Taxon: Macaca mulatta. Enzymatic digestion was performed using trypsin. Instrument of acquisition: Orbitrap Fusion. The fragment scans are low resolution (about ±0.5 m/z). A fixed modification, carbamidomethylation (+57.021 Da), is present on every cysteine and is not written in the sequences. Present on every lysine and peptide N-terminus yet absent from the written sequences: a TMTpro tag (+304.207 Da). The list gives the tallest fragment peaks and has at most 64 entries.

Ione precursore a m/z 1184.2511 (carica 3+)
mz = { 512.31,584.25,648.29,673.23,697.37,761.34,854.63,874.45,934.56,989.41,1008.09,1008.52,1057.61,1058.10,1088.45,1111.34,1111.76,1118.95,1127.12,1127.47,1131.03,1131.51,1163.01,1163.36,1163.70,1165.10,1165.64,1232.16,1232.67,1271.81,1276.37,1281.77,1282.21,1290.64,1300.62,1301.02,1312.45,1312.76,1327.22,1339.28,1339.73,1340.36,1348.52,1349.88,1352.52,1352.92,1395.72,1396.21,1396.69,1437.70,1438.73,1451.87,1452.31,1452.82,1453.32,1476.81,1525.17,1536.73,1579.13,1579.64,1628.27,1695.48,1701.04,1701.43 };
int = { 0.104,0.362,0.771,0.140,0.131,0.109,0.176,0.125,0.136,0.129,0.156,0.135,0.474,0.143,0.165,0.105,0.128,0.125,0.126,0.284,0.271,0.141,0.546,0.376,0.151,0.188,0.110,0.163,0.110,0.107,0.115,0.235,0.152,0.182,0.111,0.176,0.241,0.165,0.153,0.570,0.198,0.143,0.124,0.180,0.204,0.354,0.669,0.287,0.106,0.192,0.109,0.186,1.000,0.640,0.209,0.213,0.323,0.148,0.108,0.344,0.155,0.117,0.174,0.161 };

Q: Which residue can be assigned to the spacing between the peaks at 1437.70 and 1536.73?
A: Gap: 99.03 | Match: valine (V) | Residue mass: 99.07

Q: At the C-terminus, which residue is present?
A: Arginine, R.

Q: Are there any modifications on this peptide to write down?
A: Yes, it has oxidation on M21.

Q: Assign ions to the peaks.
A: 648.29 y5, 761.34 y6 +I, 874.45 y7 +L, 989.41 y8 +D, 1088.45 y9 +V, 1290.64 y11 +SD, 1437.70 y12 +F, 1536.73 y13 +V, 1165.64 b5, 854.63 b9^2, 934.56 b10^2 +C, 1008.09 b11^2 +F, 1057.61 b12^2 +V, 1131.03 b13^2 +F, 1232.16 b15^2 +SD, 1281.77 b16^2 +V, 1339.28 b17^2 +D, 1395.72 b18^2 +L, 1452.31 b19^2 +I, 1438.73 y12 iso1

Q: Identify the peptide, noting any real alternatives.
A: EALKDYDYTCFVFSDVDLIPM[Oxidation]NDR
Confidence: high, 99%

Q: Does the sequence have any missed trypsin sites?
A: Yes: after K4 (1 in all).

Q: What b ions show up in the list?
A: b5, b9, b10, b11, b12, b13, b15, b16, b17, b18 and b19.

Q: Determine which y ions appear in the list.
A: y5, y6, y7, y8, y9, y11, y12 and y13.